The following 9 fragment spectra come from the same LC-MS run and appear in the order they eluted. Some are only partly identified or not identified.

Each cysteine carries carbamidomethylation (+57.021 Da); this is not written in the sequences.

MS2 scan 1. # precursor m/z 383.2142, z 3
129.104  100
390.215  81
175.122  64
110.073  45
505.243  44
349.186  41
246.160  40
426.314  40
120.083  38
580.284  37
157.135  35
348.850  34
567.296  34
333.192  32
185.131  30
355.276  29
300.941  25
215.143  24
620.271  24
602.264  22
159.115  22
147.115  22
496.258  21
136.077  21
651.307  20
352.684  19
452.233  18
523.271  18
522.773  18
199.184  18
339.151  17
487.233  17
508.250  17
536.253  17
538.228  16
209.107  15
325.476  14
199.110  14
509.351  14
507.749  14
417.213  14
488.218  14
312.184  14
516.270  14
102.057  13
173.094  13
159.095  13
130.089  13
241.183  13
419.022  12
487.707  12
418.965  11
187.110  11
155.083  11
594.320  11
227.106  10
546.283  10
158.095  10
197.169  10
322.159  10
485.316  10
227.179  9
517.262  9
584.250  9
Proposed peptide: KLIATDDGSAR via the M+1 peak [99%]
Calculated mass: 1145.6041 Da | Matched intensity: 30% | Measured neutral mass: 1146.621 Da (M+1 peak)
Peaks accounted for: y4 (390.215) | y1 (175.122) | y5 (505.243) | y2 (246.160) | b4 (426.314) | y3 (333.192) | b3 (355.276) | y6 (620.271) | y6-H2O (602.264) | y5-H2O (487.233) | b5-H2O (509.351) | y5-NH3 (488.218) | y1-NH3 (158.095)

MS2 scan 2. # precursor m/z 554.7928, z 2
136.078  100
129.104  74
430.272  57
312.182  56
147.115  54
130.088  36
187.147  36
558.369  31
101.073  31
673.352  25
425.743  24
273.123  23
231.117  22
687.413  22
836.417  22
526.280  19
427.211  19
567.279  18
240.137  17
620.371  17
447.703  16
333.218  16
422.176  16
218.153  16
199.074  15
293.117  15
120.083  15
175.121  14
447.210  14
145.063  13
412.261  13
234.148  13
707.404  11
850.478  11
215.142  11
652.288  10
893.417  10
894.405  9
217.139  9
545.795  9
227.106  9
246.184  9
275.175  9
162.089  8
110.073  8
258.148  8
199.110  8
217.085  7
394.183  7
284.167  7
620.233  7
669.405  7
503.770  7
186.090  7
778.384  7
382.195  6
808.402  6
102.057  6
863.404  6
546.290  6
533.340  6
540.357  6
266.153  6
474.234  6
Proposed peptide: (pyro)-EFYEKPSVK [75%]
Measured neutral mass: 1107.571 Da
Peaks accounted for: immonium Y (136.078) | y1-H2O (129.104) | y4 (430.272) | y1 (147.115) | y1-NH3 (130.088) | y5 (558.369) | y7 2+ (425.743) | a2 (231.117) | y6 (687.413) | int EK-H2O (240.137) | y3 (333.218) | b3 (422.176) | int YE (293.117) | immonium F (120.083) | y4-H2O (412.261) | y7 (850.478) | prec-H2O 2+ (545.795) | y2 (246.184) | int EK (258.148) | a3 (394.183) | int PSV (284.167) | y6-H2O (669.405) | immonium E (102.057) | b7 (863.404) | y5-H2O (540.357) | int PSV-H2O (266.153)

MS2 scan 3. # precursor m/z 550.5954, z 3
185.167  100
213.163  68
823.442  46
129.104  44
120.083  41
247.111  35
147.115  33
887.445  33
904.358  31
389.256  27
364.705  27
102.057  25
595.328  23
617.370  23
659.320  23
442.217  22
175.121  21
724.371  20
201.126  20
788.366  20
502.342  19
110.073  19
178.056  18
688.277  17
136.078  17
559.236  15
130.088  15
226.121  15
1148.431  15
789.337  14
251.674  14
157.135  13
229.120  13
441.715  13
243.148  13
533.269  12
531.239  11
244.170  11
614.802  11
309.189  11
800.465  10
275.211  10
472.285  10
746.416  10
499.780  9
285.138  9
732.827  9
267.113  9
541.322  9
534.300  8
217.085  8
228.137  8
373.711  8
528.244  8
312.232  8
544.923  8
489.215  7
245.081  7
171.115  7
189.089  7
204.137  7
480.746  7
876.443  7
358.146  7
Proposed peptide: (pyro)-EYFHETDEDINKK [75%]
Measured neutral mass: 1648.764 Da
Peaks accounted for: y1-H2O (129.104) | immonium F (120.083) | a2 (247.111) | y1 (147.115) | b7 (904.358) | y3 (389.256) | y6-H2O 2+ (364.705) | immonium E (102.057) | y5 (617.370) | y4 (502.342) | immonium H (110.073) | b5 (688.277) | immonium Y (136.078) | b4 (559.236) | y1-NH3 (130.088) | b9 (1148.431) | b6 (789.337) | y4 2+ (251.674) | a4 (531.239) | y10 2+ (614.802) | y5 2+ (309.189) | y2 (275.211) | y6 (746.416) | y6 2+ (373.711) | prec-NH3 3+ (544.923)

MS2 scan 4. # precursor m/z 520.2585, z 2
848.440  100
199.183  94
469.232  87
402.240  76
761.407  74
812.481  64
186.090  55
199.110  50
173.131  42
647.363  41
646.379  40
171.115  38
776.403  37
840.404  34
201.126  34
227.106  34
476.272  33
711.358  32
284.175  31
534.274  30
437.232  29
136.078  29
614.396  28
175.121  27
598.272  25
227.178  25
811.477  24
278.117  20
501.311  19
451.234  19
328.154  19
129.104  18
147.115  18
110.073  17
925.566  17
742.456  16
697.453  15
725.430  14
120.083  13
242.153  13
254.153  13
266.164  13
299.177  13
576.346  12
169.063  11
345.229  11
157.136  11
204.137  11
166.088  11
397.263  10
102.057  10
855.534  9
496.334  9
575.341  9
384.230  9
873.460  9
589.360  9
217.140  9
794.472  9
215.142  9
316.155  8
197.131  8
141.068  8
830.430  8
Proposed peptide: TPEIM(ox)FER via the M+1 peak [99%]
Calculated mass: 1037.4852 Da | Matched intensity: 30% | Measured neutral mass: 1038.502 Da (M+1 peak)
Peaks accounted for: y7 2+ (469.232) | b2 (199.110) | y5-CH4SO (647.363) | a2 (171.115) | y6-CH4SO (776.403) | y6 (840.404) | y5 (711.358) | y4-CH4SO (534.274) | y7-CH4SO 2+ (437.232) | y1 (175.121) | y4 (598.272) | y3 (451.234) | b3 (328.154) | immonium F (120.083) | immonium E (102.057) | y7-CH4SO (873.460)

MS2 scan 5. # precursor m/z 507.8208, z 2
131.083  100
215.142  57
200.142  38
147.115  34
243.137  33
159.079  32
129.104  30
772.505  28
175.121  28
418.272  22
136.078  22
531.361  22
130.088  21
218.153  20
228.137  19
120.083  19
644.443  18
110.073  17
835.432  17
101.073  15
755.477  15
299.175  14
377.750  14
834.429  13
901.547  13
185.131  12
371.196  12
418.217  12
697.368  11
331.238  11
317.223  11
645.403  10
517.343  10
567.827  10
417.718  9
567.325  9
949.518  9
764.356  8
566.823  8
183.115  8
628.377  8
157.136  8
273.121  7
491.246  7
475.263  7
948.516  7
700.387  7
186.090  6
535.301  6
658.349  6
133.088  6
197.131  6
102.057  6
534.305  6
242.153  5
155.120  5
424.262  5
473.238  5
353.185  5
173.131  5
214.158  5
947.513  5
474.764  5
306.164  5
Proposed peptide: LEQIISIAK [99%]
Calculated mass: 1013.6121 Da | Matched intensity: 43% | Measured neutral mass: 1013.627 Da
Peaks accounted for: a2 (215.142) | y2-H2O (200.142) | y1 (147.115) | b2 (243.137) | y1-H2O (129.104) | y7 (772.505) | y4 (418.272) | y5 (531.361) | y1-NH3 (130.088) | y2 (218.153) | y6 (644.443) | immonium Q (101.073) | y7-NH3 (755.477) | y7-H2O 2+ (377.750) | y8 (901.547) | b3 (371.196) | y3 (331.238) | immonium E (102.057) | b3-H2O (353.185)

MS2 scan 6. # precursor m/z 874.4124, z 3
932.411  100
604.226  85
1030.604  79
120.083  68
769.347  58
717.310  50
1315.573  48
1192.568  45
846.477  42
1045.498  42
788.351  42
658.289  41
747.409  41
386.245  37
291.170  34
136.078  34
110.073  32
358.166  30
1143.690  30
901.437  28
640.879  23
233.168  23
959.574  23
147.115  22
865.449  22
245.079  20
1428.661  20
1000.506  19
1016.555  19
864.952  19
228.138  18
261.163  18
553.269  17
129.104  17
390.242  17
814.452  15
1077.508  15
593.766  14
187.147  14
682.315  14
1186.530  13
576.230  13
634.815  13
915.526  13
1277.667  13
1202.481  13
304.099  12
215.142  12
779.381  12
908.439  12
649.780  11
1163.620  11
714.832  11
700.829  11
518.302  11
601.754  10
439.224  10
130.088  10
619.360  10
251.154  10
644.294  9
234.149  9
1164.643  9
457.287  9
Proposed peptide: INSNNHVEYDEIFLYSENYEK via the M+1 peak [99%]
Calculated mass: 2619.1765 Da | Matched intensity: 47% | Measured neutral mass: 2620.215 Da (M+1 peak)
Peaks accounted for: y7 (932.411) | immonium F (120.083) | y6 (769.347) | b11 (1315.573) | y9 (1192.568) | y8 (1045.498) | b11 2+ (658.289) | immonium Y (136.078) | immonium H (110.073) | int DEI (358.166) | int IF-CO (233.168) | y1 (147.115) | int DE (245.079) | b12 (1428.661) | b2 (228.138) | int IF (261.163) | y4 (553.269) | y1-H2O (129.104) | b10 2+ (593.766) | y5 (682.315) | b10 (1186.530) | b8 (908.439) | b11-NH3 2+ (649.780) | b12 2+ (714.832) | y3 (439.224) | y1-NH3 (130.088)

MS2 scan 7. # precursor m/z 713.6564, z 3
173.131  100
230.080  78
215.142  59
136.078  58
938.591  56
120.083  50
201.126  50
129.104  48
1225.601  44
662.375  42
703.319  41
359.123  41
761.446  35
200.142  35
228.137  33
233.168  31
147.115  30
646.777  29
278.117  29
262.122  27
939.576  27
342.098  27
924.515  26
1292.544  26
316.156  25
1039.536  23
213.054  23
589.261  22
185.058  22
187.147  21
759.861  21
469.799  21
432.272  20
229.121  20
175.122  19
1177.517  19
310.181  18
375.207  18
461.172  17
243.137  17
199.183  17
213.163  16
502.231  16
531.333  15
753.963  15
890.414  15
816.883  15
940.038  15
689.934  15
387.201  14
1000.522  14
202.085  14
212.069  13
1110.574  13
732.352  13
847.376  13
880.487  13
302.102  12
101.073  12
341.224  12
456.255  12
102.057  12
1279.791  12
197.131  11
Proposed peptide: DNEFNLIDGSWDHYNGNK via the M+1 peak [99%]
Calculated mass: 2136.9137 Da | Matched intensity: 38% | Measured neutral mass: 2137.947 Da (M+1 peak)
Peaks accounted for: b2 (230.080) | immonium Y (136.078) | immonium F (120.083) | y1-H2O (129.104) | y12 2+ (703.319) | b3 (359.123) | y1 (147.115) | y11 2+ (646.777) | b3-NH3 (342.098) | y11 (1292.544) | b2-NH3 (213.054) | y10 2+ (589.261) | y13 2+ (759.861) | y10 (1177.517) | int FNL (375.207) | y15 2+ (890.414) | y14 2+ (816.883) | a2 (202.085) | b2-H2O (212.069) | y6 (732.352) | y7 (847.376) | int NLI (341.224) | immonium E (102.057)

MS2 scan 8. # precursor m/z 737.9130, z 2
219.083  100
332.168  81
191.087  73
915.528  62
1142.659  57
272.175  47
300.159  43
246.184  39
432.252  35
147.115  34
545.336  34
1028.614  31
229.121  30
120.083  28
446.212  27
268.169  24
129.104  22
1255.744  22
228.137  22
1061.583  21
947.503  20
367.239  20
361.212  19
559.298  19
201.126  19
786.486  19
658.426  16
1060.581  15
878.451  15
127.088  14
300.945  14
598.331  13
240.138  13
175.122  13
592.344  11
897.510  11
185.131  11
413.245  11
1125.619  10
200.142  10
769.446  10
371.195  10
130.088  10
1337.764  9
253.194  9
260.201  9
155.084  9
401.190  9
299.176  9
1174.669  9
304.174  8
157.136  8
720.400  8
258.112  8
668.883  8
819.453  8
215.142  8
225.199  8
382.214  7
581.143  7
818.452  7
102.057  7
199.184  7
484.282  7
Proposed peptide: M(ox)ALNIEQIIADVK via the M+1 peak [99%]
Calculated mass: 1472.7909 Da | Matched intensity: 68% | Measured neutral mass: 1473.811 Da (M+1 peak)
Peaks accounted for: b2 (219.083) | b3 (332.168) | a2 (191.087) | y8 (915.528) | y10 (1142.659) | int IAD (300.159) | y2 (246.184) | y4 (432.252) | y1 (147.115) | y5 (545.336) | y9 (1028.614) | b4 (446.212) | b3-CH4SO (268.169) | y1-H2O (129.104) | y11 (1255.744) | int LN (228.137) | y3 (361.212) | b5 (559.298) | y7 (786.486) | y6 (658.426) | y8-H2O (897.510) | int AL (185.131) | int IIAD (413.245) | int LN-CO (200.142) | int IEQ (371.195) | y1-NH3 (130.088) | b2-CH4SO (155.084) | int ALN (299.176) | a3 (304.174) | int AL-CO (157.136) | int EQ (258.112) | b4-CH4SO (382.214) | immonium E (102.057) | int IEQI (484.282)

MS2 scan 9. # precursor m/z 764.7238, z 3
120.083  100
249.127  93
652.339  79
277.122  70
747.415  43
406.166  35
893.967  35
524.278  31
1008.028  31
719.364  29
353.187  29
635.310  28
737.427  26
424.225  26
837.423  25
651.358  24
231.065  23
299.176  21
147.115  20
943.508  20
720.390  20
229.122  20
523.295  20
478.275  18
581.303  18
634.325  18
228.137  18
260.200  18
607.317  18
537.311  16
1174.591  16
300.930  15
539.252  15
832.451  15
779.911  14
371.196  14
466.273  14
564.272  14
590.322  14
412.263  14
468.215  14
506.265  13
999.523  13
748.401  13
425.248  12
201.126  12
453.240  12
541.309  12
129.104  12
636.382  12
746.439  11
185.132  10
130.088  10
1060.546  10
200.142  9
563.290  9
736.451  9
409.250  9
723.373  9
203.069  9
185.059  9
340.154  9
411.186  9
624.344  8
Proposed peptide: FEEVLDINDHEFAVEMLLK via the M+1 peak [90%]
Calculated mass: 2290.1191 Da | Matched intensity: 36% | Measured neutral mass: 2291.150 Da (M+1 peak)
Peaks accounted for: immonium F (120.083) | a2 (249.127) | b2 (277.122) | b3 (406.166) | y15 2+ (893.967) | y17 2+ (1008.028) | y14 2+ (837.423) | y1 (147.115) | y16 2+ (943.508) | y2 (260.200) | y13 2+ (779.911) | y1-H2O (129.104) | y1-NH3 (130.088) | y12 2+ (723.373)

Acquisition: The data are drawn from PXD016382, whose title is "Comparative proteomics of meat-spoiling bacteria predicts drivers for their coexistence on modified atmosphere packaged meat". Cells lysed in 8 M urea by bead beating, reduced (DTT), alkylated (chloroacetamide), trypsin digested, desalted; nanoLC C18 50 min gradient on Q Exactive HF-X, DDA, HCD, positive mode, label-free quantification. Enzyme: trypsin. Acquired on Q Exactive HF-X with HCD.